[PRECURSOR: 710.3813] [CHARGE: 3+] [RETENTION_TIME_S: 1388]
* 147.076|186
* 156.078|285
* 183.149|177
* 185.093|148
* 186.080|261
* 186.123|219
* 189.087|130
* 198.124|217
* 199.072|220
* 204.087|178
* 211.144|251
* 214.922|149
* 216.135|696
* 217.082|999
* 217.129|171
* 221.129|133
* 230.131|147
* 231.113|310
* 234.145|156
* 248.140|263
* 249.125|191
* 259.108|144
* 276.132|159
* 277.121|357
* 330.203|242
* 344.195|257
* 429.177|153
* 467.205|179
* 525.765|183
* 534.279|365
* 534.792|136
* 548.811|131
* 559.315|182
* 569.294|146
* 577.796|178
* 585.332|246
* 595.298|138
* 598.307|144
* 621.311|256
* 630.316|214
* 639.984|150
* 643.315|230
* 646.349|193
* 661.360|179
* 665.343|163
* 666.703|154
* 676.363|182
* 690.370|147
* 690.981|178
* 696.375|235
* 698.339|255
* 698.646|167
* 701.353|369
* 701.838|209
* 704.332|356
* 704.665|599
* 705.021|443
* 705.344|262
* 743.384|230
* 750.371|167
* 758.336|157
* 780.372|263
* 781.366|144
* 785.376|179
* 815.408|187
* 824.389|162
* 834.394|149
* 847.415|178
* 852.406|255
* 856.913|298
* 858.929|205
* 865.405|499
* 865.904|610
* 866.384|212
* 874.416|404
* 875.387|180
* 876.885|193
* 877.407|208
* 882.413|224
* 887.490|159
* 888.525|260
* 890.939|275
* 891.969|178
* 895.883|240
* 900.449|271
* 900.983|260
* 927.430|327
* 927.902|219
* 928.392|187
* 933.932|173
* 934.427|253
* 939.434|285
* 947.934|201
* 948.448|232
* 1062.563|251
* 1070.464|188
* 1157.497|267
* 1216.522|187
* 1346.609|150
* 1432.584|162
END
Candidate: SNHQKISSGKSSPFKVSPLT
Match probability: 70%
Observed mass: 2128.122 Da
Fragment ions:
| m/z | ion |
|---|---|
| 865.41 | b8-17 |
| 534.28 | b10^2 |
| 888.53 | y8 |
| 621.31 | b12^2 |
| 1062.56 | y10 |
| 330.20 | y3 |
| 743.38 | b14^2 |
| 525.77 | b10-17^2 |
| 467.21 | b4 |
| 577.80 | b11^2 |
| 891.97 | b17-17^2 |
| 887.49 | y17-17^2 |
| 690.37 | b6-18 |
| 569.29 | b11-17^2 |
| 595.30 | b5 |

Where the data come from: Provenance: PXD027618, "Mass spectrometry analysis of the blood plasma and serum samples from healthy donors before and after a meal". This one is from Homo sapiens. Conditions of this sample: material: blood serum; clinical group: healthy; extract: endogenous peptides (below 10 kDa ultrafiltrate, C18 desalted). The experiment did not involve protease digestion of the sample. Spectrometer: Q Exactive HF.